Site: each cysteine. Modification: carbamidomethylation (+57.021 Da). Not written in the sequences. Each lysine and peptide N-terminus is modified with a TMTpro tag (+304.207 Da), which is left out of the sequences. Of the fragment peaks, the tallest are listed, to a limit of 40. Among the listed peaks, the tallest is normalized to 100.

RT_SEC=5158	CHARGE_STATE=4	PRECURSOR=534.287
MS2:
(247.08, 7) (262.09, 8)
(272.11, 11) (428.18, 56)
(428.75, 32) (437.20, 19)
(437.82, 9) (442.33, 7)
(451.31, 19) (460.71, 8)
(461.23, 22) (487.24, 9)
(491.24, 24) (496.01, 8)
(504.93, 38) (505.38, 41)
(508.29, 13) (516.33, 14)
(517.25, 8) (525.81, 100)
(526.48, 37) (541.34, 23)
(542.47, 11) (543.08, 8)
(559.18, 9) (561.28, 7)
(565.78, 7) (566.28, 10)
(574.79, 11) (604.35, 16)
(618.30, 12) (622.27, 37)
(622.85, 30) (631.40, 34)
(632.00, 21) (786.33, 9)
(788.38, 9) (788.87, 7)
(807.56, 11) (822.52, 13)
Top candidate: HVPEFFSLPTAIDNSR - 90%
Molecular formula: C91[13C]7H149N23[15N]2O28
Calculated mass: 2133.1179 Da
Share of listed intensity explained: 25%
Cleavages seen: 7 of 15
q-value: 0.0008
Protein match: Phosphoserine aminotransferase (serC, A0A291QAX7)
Organism: Streptomyces formicae
Precursor neutral mass: 2133.119 Da
Residues whose order the peaks leave open: P3-S7, P9-A11, D13-N14, S15-R16
Interpreted peaks: 262.09 -> y(2), 437.20 -> y(8)^2, 442.33 -> b(1), 491.24 -> y(4), 541.34 -> b(2), 574.79 -> b(7)^2, 604.35 -> y(5), 622.27 -> b(8)-H2O^2, 631.40 -> b(8)^2, 822.52 -> b(12)^2

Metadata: Derived from Streptomyces formicae. Cleaved with trypsin. Tandem mass spectra were obtained on Orbitrap Eclipse by means of CID fragmentation. Fragment tolerance: 0.5 m/z.